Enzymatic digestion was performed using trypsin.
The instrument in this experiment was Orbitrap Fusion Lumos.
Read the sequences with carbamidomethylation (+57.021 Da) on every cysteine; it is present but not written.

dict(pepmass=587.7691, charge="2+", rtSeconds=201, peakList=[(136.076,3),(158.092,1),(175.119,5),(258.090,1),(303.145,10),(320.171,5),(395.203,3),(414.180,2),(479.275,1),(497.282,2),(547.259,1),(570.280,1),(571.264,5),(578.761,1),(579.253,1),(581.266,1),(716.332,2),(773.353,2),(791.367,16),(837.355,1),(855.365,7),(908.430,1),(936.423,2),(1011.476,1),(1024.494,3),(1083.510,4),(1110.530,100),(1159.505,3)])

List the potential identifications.
#1 YRPSM[Oxidation]EGYR [near certain, 99%]

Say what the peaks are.
ion	m/z
y1	175.119
y3	395.203
y7	855.365
b2	320.171
b7	837.355
y1-NH3	158.092
y7-CH4SO	791.367
b2-NH3	303.145
b6-CH4SO	716.332
b7-CH4SO	773.353
b8-CH4SO	936.423
prec-H2O^2+	578.761
prec-NH3^2+	579.253
Y immonium	136.076

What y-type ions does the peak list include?
y1, y3 and y7.

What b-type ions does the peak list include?
b2 and b7.

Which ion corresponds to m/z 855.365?
m/z 855.365 is labelled y7, which refers to the last 7 residues (PSMEGYR), charge 1+.